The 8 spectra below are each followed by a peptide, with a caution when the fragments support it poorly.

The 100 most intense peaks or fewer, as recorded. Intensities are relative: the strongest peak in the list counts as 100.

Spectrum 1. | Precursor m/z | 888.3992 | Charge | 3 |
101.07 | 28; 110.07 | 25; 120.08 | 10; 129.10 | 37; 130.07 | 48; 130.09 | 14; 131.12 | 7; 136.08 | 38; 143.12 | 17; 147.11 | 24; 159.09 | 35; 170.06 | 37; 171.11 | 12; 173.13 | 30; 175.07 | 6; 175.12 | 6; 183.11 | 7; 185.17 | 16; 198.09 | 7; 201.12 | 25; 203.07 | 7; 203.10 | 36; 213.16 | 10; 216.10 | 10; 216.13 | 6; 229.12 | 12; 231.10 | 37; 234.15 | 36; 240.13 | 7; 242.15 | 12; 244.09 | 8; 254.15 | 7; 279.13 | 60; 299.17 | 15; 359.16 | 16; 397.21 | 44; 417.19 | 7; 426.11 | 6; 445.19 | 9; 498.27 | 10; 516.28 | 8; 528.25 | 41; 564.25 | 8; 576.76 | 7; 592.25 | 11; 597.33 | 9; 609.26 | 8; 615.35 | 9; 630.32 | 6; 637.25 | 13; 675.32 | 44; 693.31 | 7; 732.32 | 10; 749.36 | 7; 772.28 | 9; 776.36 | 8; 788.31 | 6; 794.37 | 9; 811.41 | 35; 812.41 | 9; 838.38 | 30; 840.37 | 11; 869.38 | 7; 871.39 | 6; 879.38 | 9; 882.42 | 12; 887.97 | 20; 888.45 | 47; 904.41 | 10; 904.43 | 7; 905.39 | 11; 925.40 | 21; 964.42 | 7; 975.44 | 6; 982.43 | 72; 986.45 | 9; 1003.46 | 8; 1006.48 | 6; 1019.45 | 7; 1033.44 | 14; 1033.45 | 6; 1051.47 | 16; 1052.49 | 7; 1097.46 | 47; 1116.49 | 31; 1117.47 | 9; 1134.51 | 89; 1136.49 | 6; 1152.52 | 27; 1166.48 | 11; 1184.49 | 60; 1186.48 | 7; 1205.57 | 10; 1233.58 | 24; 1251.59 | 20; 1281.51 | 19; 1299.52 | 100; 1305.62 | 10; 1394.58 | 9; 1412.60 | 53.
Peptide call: TEQN(deam)YKNTATVLDSDGSYFMYSK (0.85) / TEQNYKN(deam)TATVLDSDGSYFMYSK (0.10)
Localization is not certain.
Precursor mass error: +0.5 ppm
Matched intensity: 62%
Cleavages seen: 18 of 22
Stretches of unproven order: T1-E2, N4-Y5, K6-N7, T8-A9
Fragment matches (top candidate): y1 (147.11); y2 (234.15); y3 (397.21); y4 (528.25); y5 (675.32); y6 (838.38); y7 (925.40); y8 (982.43); y9 (1097.46); y10 (1184.49); y11 (1299.52); y12 (1412.60); b2 (231.10); b3 (359.16); b5 (637.25); b7 (879.38); b9 (1051.47); b10 (1152.52); b10^2 (576.76); b11 (1251.59); y1-H2O (129.10); y1-NH3 (130.09); y2-H2O (216.13); y8-H2O (964.42); y10-H2O (1166.48); y11-H2O (1281.51); y12-H2O (1394.58); b9-H2O (1033.45); b10-H2O (1134.51); b11-H2O (1233.58); b17-H2O^2 (904.41); a2 (203.10); int. TV-CO (173.13); int. DS-CO (175.07); int. TV-H2O (183.11); int. VL-CO (185.17); int. NT-H2O (198.09); int. TV (201.12); int. DS (203.07); int. VL (213.16); int. NT (216.10); int. LD (229.12); int. QN(deam) (244.09); immonium Q (101.07); immonium F (120.08); immonium Y (136.08)

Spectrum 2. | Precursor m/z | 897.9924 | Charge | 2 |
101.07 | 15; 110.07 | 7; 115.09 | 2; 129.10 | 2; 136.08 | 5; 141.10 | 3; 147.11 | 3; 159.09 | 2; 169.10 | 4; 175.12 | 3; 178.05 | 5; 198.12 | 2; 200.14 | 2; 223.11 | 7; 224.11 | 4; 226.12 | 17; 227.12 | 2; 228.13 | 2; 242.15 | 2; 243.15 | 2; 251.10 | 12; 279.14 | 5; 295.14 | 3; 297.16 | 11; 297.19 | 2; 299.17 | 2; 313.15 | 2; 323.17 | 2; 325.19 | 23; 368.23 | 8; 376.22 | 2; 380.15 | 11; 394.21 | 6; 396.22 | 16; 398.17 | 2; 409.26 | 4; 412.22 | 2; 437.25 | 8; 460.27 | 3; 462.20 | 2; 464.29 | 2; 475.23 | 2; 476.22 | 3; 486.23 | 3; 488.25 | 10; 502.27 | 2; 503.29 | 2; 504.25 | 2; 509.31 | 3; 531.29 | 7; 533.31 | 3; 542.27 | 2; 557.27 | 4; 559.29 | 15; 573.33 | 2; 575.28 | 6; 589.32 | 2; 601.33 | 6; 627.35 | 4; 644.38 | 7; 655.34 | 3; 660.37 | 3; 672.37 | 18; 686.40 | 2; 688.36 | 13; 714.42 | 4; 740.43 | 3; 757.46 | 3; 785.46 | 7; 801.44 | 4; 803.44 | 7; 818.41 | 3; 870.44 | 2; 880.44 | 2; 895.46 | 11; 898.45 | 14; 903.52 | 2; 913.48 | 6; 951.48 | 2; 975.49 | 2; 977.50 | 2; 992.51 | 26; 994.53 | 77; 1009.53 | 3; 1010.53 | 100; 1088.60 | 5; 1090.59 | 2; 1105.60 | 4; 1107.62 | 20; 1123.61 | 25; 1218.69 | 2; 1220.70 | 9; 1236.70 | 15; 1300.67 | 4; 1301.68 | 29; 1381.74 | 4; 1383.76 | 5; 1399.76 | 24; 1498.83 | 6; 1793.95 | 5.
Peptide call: APQVYILPPP(ox)AEQLSR (0.35) / APQVYILPP(ox)PAEQLSR (0.35)
Localization is not certain.
Fragment matches (top candidate): y1 (175.12); y4 (503.29); y8 (913.48); y9 (1010.53); y10 (1123.61); y11 (1236.70); y12 (1399.76); y13 (1498.83); b2 (169.10); b3 (297.16); b4 (396.22); b5 (559.29); b6 (672.37); b7 (785.46); y8-H2O (895.46); y9-H2O (992.51); y10-H2O (1105.60); y11-H2O (1218.69); y12-H2O (1381.74); b5-NH3 (542.27); b6-NH3 (655.34); a2 (141.10); a4 (368.23); a5 (531.29); a6 (644.38); a7 (757.46); int. PQ-CO (198.12); int. QV-CO (200.14); int. PQ (226.12); int. QV (228.13); int. QL (242.15); int. PQV (325.19); int. VYI (376.22); int. PQVY (488.25); int. PQVYI (601.33); int. PQVYIL (714.42); immonium Q (101.07); immonium Y (136.08); int. PQ+i (227.12)

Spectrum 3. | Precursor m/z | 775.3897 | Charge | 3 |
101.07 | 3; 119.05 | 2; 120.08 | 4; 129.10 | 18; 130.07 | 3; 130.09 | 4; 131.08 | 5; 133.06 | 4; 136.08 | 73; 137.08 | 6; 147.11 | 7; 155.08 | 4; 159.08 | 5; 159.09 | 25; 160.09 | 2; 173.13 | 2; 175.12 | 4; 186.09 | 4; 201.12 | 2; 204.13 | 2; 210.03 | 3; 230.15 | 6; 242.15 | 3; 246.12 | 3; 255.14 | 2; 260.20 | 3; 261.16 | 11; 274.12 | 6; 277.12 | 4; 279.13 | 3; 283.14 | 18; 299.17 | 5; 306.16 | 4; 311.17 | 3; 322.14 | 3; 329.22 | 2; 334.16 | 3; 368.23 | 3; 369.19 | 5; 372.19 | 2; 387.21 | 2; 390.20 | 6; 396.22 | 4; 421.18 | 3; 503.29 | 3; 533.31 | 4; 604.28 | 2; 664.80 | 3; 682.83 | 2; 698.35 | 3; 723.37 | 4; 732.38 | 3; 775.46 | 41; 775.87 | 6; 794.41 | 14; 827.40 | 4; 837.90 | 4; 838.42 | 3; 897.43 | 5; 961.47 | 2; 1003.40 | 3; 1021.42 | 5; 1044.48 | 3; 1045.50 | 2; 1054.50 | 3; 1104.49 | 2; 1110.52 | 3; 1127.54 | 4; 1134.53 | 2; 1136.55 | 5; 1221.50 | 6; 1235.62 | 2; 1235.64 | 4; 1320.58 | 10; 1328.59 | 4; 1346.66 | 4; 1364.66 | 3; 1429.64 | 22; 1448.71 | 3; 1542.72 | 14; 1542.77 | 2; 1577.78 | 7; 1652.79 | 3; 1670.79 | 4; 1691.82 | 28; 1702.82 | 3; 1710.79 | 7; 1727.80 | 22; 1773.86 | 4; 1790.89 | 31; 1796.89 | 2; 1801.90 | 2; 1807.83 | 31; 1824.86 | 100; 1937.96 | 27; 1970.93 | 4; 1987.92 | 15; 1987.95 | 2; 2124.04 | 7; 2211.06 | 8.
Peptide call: ISWFVNNVEVH(cam)TAQTQTHR (0.30) / ISWFVNNVEVHTAQTQTH(cam)R (0.25)
Localization is not certain.
Fragment matches (top candidate): y1 (175.12); y9 (1136.55); y10 (1235.62); y11 (1364.66); y11^2 (682.83); y12^2 (732.38); y13 (1577.78); y14 (1691.82); y15 (1790.89); y16 (1937.96); y17 (2124.04); y18 (2211.06); b2 (201.12); b3 (387.21); y11-H2O (1346.66); y12-H2O^2 (723.37); y14-NH3^2 (837.90); y15-NH3 (1773.86); b3-H2O (369.19); a2 (173.13); int. SWF (421.18); immonium Q (101.07); immonium F (120.08); immonium W (159.09); immonium W+i (160.09)

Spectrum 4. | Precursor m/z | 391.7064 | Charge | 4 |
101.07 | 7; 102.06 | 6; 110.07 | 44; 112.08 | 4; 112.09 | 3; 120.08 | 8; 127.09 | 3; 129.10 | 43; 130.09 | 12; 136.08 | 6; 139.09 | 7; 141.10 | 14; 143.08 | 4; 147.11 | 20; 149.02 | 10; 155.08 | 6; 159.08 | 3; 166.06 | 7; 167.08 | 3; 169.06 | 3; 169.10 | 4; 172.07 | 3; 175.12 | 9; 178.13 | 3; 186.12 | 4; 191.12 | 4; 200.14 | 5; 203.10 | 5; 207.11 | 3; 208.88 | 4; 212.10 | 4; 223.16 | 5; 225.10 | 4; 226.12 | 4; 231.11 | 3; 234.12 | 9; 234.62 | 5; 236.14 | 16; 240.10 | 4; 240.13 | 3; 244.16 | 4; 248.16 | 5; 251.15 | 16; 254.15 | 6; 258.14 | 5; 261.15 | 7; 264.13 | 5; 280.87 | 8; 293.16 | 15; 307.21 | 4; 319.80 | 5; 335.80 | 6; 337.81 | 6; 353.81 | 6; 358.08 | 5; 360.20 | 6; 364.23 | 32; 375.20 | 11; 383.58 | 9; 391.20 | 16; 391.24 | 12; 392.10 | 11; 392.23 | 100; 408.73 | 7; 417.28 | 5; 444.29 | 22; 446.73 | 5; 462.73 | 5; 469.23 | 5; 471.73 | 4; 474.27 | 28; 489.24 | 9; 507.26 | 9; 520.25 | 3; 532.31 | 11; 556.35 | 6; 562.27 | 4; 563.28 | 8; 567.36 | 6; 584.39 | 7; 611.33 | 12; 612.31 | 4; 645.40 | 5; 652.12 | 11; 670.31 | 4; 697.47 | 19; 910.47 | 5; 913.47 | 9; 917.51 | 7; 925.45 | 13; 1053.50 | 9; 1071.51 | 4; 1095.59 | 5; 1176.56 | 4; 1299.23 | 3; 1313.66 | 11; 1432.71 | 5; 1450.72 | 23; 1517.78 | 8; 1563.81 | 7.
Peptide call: LHSMK(cam)EGIHAQQK (0.65) / LHSM(cam)KEGIHAQQK (0.05)
Localization is not certain.
Fragment matches (top candidate): y1 (147.11); y4 (474.27); y5 (611.33); y8 (910.47); y9 (1095.59); y11 (1313.66); y12 (1450.72); b2 (251.15); y1-H2O (129.10); y1-NH3 (130.09); y2-NH3 (258.14); y8-H2O^2 (446.73); y12-H2O (1432.71); a2 (223.16); parent (1563.81); immonium Q (101.07); immonium E (102.06); immonium H (110.07)

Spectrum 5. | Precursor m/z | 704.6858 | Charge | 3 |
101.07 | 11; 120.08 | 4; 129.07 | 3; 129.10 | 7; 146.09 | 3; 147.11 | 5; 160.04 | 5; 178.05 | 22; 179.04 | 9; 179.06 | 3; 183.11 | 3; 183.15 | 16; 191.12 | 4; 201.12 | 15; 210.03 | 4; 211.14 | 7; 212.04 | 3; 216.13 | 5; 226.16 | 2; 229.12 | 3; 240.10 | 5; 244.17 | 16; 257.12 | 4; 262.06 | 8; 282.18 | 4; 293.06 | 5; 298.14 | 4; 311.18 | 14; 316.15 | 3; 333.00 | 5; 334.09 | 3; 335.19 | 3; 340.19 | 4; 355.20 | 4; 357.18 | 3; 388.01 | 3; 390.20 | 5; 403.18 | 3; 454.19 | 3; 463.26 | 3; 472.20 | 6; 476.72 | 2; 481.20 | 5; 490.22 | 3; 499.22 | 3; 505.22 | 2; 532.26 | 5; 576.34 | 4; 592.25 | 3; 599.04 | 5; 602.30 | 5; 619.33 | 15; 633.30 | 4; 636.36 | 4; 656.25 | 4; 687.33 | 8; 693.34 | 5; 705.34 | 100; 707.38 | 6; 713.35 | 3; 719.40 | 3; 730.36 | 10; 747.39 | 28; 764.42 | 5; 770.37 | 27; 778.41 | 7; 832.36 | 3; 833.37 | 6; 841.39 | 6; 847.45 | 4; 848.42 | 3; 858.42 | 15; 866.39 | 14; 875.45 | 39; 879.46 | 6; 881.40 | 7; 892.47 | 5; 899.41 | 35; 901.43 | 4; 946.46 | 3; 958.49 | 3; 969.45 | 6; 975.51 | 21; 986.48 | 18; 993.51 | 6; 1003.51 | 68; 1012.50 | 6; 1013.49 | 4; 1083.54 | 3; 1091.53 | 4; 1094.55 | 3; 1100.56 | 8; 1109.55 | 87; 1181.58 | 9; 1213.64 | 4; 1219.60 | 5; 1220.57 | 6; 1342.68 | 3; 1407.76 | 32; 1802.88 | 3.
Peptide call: GPRPPNQQQPIEGSDGVE(-h2o)PK (0.40) / GPRPPNQQQPIEGSD(-h2o)GVEPK (0.25) / GPRPPNQQQPIEGS(-h2o)DGVEPK (0.20)
Localization is not certain.
Protein match: Y-box-binding protein 2 (Ybx2, Q9Z2C8)
Species: Mus musculus
Fragment matches (top candidate): y1 (147.11); y2 (244.17); y3 (355.20); y7 (713.35); y7^2 (357.18); y8 (770.37); y9 (899.41); y10 (1012.50); y11 (1109.55); b3 (311.18); b6 (619.33); b7 (747.39); b8 (875.45); b9 (1003.51); b10 (1100.56); b11 (1213.64); b12 (1342.68); y1-H2O (129.10); y2-H2O (226.16); y9-H2O (881.40); y11-H2O (1091.53); y12-H2O (1219.60); y12-NH3 (1220.57); b6-NH3 (602.30); b7-NH3 (730.36); b8-NH3 (858.42); b9-NH3 (986.48); b10-NH3 (1083.54); a7 (719.40); a8 (847.45); a9 (975.51); int. PI-CO (183.15); int. PI (211.14); int. QQ (257.12); int. PIE (340.19); int. PPNQQQ (693.34); immonium Q (101.07)

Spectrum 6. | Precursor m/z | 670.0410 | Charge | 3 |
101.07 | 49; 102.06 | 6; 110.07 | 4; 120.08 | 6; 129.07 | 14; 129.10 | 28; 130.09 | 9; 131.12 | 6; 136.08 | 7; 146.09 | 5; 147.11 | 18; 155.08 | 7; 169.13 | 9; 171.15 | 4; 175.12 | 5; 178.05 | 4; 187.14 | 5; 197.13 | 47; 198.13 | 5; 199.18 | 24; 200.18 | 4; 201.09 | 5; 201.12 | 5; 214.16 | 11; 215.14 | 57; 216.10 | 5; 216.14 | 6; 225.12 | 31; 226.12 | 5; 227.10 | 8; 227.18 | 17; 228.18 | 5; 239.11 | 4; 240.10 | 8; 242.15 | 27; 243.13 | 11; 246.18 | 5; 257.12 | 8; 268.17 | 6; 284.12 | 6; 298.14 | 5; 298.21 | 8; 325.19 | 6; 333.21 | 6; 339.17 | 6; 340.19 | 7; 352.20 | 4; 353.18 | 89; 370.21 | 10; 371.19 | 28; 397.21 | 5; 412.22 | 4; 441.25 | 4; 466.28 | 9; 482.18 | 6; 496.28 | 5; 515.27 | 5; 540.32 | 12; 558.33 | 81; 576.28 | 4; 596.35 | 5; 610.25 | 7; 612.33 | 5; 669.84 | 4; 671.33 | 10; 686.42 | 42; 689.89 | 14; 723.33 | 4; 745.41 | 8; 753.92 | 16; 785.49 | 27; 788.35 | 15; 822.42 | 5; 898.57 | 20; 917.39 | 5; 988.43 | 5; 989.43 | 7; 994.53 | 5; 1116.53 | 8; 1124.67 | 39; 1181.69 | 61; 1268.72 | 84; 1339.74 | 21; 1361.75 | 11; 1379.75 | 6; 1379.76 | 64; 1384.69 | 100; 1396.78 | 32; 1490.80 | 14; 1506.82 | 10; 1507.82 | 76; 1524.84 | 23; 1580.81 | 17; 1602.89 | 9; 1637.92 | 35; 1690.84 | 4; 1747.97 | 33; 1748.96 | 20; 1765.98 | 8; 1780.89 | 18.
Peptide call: E(me)VQLQQSGPELVKPGASVK (0.90)
Precursor mass error: +0.6 ppm
Matched intensity: 68%
Cleavages seen: 14 of 18
Stretches of unproven order: E1-V2, P9-E10, P14-A16
Fragment matches: y1 (147.11); y2 (246.18); y3 (333.21); y6 (558.33); y7 (686.42); y8 (785.49); y9 (898.57); y11 (1124.67); y12 (1181.69); y13 (1268.72); y14 (1396.78); y15 (1524.84); y16 (1637.92); y17 (1765.98); b2 (243.13); b3 (371.19); b5 (612.33); y1-H2O (129.10); y1-NH3 (130.09); y6-H2O (540.32); y14-NH3 (1379.76); y14-H2O^2 (689.89); y15-H2O (1506.82); y15-NH3 (1507.82); y15-H2O^2 (753.92); y17-H2O (1747.97); b2-H2O (225.12); b3-H2O (353.18); a2 (215.14); int. GA (129.07); int. GP (155.08); int. QL-CO (214.16); int. QS (216.10); int. PE (227.10); int. QL (242.15); int. QQ (257.12); int. GPE (284.12); int. PEL (340.19); int. QLQ (370.21); int. GPEL (397.21); int. PGASV (412.22); immonium Q (101.07); immonium E (102.06); a2+i (216.14); y17-H2O+i (1748.96)

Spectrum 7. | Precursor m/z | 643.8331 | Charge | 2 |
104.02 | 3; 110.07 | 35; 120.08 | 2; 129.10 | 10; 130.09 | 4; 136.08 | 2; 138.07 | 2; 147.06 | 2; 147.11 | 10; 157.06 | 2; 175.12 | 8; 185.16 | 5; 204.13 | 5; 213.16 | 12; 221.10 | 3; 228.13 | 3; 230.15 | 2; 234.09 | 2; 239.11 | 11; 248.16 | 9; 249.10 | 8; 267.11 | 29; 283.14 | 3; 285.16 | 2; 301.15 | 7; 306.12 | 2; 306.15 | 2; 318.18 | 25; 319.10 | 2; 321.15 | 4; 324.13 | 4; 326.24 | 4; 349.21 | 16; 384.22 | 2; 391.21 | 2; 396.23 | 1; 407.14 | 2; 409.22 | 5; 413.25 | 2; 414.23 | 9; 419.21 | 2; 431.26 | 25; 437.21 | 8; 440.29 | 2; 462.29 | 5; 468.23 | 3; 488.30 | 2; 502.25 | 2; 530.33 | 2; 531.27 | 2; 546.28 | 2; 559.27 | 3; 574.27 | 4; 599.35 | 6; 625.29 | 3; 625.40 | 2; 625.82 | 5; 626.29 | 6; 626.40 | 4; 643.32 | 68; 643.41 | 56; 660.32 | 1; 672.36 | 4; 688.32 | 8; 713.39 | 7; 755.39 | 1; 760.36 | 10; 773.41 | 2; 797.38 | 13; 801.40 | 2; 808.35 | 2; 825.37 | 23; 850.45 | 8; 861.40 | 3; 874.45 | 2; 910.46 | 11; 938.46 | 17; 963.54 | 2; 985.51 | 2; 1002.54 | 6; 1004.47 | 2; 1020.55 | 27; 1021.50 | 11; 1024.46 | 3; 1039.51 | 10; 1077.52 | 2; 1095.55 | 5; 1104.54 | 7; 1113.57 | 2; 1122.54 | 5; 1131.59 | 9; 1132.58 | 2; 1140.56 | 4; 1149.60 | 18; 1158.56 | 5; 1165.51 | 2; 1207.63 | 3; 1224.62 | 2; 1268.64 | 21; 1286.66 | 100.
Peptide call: HEGLHNHLTTK (0.99)
Precursor mass error: -0.8 ppm
Matched intensity: 54%
Cleavages seen: 10 of 10
Stretches of unproven order: none
Fragment matches: y1 (147.11); y2 (248.16); y3 (349.21); y4 (462.29); y5 (599.35); y6 (713.39); y7 (850.45); y8 (963.54); y9 (1020.55); y10 (1149.60); b2 (267.11); b3 (324.13); b4 (437.21); b5 (574.27); b6 (688.32); b7 (825.37); b8 (938.46); b9 (1039.51); b10 (1140.56); y1-H2O (129.10); y1-NH3 (130.09); y2-H2O (230.15); y10-H2O (1131.59); y10-NH3 (1132.58); b2-H2O (249.10); b3-H2O (306.12); b4-H2O (419.21); b7-NH3 (808.35); b9-H2O (1021.50); b10-H2O (1122.54); a2 (239.11); a4 (409.22); a5 (546.28); a6 (660.32); a7 (797.38); a8 (910.46); parent (1286.66); int. LHNH (502.25); immonium H (110.07)

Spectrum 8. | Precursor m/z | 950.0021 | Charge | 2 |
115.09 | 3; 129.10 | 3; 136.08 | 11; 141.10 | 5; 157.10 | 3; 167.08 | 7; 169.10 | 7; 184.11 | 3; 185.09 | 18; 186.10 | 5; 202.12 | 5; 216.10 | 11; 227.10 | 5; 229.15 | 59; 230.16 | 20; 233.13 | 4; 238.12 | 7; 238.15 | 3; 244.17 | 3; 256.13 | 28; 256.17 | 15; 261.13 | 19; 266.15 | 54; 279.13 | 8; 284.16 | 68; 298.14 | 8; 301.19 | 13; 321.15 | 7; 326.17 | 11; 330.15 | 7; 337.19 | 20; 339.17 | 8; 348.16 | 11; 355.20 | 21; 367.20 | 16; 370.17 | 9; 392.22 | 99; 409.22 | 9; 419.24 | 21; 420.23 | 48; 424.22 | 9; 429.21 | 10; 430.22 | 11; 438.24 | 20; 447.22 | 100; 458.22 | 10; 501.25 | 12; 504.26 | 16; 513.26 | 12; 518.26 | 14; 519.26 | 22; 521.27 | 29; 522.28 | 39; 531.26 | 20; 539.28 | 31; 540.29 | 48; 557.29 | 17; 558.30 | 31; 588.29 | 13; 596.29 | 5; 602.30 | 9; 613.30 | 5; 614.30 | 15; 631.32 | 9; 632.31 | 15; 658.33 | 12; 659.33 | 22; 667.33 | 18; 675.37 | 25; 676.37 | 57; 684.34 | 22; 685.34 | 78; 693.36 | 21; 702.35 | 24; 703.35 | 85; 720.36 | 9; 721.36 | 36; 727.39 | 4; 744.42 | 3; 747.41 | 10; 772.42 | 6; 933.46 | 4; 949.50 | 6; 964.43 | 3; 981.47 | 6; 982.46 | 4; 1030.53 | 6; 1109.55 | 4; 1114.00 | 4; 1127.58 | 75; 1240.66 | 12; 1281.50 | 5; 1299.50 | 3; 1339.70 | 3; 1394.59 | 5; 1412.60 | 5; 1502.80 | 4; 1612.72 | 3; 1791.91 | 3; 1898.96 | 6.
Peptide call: APQ(deam)VYVLPPPAEEMTKK (0.50)
Fragment matches: y8 (933.46); y9 (1030.53); y10 (1127.58); y11 (1240.66); y13 (1502.80); b2 (169.10); b3 (298.14); b6 (659.33); b7 (772.42); y1-H2O (129.10); a2 (141.10); a7 (744.42); immonium Y (136.08)

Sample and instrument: The sample originates from Mus musculus. Proteins were cut into peptides with trypsin. Note that fragments of known charge are reported as if singly charged.